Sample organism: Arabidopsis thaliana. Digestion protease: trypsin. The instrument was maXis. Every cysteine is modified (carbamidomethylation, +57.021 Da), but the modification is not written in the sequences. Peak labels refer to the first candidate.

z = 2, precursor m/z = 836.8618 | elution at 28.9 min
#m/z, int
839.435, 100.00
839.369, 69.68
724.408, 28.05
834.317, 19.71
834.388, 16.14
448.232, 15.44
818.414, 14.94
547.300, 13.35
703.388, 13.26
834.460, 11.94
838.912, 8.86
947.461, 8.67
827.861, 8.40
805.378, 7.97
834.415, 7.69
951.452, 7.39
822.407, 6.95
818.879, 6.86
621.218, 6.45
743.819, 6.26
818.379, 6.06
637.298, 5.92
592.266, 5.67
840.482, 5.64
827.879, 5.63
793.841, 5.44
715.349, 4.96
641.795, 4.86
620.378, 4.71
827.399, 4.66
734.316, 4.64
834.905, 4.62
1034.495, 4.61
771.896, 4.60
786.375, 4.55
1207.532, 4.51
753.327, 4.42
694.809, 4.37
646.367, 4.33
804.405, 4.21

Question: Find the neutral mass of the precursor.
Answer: 1671.709 Da [(m/z − 1.00728) × 2].

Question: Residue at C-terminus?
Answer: R = arginine.

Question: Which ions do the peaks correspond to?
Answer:
y3: 448.232
y4: 547.300
b6-H2O: 621.218
y11 2+: 641.795
y5: 646.367
y6: 703.388
y7: 818.414
parent-H2O 2+: 827.861
y8: 947.461
y9: 1034.495

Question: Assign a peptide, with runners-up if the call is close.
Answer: TSSDTM[Oxidation]SEDGVVICR (confidence 99%)